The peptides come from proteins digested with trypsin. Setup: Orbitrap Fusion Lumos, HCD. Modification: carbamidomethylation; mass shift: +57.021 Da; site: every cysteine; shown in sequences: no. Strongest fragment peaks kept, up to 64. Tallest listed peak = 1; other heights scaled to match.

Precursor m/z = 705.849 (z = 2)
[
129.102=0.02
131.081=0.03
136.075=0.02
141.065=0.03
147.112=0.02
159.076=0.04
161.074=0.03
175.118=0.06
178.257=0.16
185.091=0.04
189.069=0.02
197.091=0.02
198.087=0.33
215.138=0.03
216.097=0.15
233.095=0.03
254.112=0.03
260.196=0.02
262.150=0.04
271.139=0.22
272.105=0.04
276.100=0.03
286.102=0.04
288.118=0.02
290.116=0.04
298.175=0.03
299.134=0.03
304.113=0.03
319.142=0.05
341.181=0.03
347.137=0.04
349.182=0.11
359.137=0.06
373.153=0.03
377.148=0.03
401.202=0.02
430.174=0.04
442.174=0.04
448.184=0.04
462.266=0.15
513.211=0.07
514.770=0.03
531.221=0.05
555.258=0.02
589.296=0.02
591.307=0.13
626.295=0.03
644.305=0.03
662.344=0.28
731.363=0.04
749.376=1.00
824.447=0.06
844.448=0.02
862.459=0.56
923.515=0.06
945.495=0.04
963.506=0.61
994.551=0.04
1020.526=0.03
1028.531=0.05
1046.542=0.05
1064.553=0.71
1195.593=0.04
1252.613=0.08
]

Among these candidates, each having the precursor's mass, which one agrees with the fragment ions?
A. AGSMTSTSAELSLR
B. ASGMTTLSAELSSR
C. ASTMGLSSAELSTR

Option B.

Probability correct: 0.99
Fragment ions: 131.081 (a(2)) | 141.065 (b(2)-H2O) | 159.076 (b(2)) | 161.074 (int GM-CO) | 175.118 (y(1)) | 189.069 (int GM) | 198.087 (b(3)-H2O) | 215.138 (int TL) | 216.097 (b(3)) | 233.095 (int MT) | 262.150 (y(2)) | 272.105 (int GMT-H2O) | 276.100 (int SGM) | 288.118 (int SAE) | 290.116 (int GMT) | 319.142 (a(4)) | 347.137 (b(4)) | 349.182 (y(3)) | 377.148 (int SGMT) | 401.202 (int LSAE) | 430.174 (b(5)-H2O) | 448.184 (b(5)) | 462.266 (y(4)) | 531.221 (b(6)-H2O) | 589.296 (y(11)-H2O 2+) | 591.307 (y(5)) | 644.305 (b(7)-H2O) | 662.344 (y(6)) | 731.363 (y(7)-H2O) | 749.376 (y(7)) | 844.448 (y(8)-H2O) | 862.459 (y(8)) | 945.495 (y(9)-H2O) | 963.506 (y(9)) | 1046.542 (y(10)-H2O) | 1064.553 (y(10)) | 1195.593 (y(11)) | 1252.613 (y(12))